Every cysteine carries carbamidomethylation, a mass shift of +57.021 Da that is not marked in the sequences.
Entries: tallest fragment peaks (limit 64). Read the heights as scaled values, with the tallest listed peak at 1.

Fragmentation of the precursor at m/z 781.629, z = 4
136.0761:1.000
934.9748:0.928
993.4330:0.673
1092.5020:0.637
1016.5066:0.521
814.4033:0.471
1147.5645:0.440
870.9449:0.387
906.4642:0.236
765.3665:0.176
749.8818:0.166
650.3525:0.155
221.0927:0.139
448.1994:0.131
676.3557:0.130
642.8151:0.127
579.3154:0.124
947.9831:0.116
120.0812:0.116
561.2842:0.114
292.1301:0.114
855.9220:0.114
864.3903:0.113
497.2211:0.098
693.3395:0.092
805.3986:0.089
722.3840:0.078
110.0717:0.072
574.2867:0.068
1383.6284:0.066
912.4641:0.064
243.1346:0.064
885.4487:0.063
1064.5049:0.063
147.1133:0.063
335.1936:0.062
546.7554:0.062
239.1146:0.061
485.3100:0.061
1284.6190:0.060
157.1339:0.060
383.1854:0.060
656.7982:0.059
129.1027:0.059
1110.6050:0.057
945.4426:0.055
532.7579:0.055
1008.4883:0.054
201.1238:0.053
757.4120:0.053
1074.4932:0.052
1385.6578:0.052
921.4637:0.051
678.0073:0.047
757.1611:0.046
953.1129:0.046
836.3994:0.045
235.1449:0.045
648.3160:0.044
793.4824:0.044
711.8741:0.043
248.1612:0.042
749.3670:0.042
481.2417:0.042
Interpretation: FYHISTDEVYGALELTHPEGVDAPFSTK
ID confidence: confident, 99%
Modifications: none
Elemental formula: C143H207N33O46
Explained intensity: 85%
Bonds covered: 21 of 27
Assigned peaks:
- y1, 147.1133
- y2, 248.1612
- y3, 335.1936
- y5, 579.3154
- y6, 650.3525
- y9, 921.4637
- y11, 1147.5645
- y11++, 574.2867
- y12, 1284.6190
- y12++, 642.8151
- y13++, 693.3395
- y14++, 749.8818
- y15++, 814.4033
- y16++, 870.9449
- y17++, 906.4642
- y18++, 934.9748
- y19++, 1016.5066
- y19+++, 678.0073
- b3, 448.1994
- b4, 561.2842
- b5, 648.3160
- b6, 749.3670
- b7, 864.3903
- b8, 993.4330
- b8++, 497.2211
- b9, 1092.5020
- b9++, 546.7554
- b11++, 656.7982
- b12, 1383.6284
- y1-H2O, 129.1027
- y15-H2O++, 805.3986
- b9-H2O, 1074.4932
- a7, 836.3994
- a9, 1064.5049
- int. IS, 201.1238
- int. YG, 221.0927
- int. TH, 239.1146
- int. LE, 243.1346
- int. YGA, 292.1301
- int. ELTH, 481.2417
- immonium H, 110.0717
- immonium F, 120.0812
- immonium Y, 136.0761

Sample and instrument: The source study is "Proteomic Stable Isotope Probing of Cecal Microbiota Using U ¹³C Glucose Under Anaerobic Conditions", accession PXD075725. Sample details: organism: mouse cecal microbiota; treatment: 100% U-13C glucose labelling; medium: deoxygenated M9 medium with 0.3 g/L sodium thioglycolate; setting: anaerobic incubation. enzyme=trypsin. MS instrument: Orbitrap Fusion Lumos | fragmentation: HCD.